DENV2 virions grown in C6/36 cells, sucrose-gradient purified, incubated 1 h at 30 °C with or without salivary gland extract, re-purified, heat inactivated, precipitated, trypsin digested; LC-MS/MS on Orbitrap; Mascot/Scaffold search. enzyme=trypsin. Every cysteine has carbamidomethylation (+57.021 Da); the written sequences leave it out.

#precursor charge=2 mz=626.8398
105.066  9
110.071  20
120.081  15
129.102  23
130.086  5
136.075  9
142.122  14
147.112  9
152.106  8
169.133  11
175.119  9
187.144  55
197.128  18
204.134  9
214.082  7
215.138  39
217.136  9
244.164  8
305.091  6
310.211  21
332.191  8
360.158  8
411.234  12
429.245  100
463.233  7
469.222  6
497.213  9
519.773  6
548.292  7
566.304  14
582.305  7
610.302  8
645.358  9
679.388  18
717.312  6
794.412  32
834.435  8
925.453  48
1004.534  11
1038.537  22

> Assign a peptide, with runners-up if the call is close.
1. LTIMDLHPGAGK: 0.99

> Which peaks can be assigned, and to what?
imm(H) = 110.071 | y1-H2O = 129.102 | y1-NH3 = 130.086 | y1 = 147.112 | a2 = 187.144 | b2-H2O = 197.128 | y2 = 204.134 | b2 = 215.138 | b3-H2O = 310.211 | y4 = 332.191 | int(IMD) = 360.158 | y5 = 429.245 | y9 2+ = 463.233 | int(MDLH) = 497.213 | y10 2+ = 519.773 | y6 = 566.304 | y7 = 679.388 | y8 = 794.412 | y9 = 925.453 | y10 = 1038.537

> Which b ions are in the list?
b2.

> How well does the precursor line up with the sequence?
The theoretical value, m/z 626.8395, yields a relative error of +0.4 ppm.

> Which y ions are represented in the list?
y1, y2, y4, y5, y6, y7, y8, y9 and y10.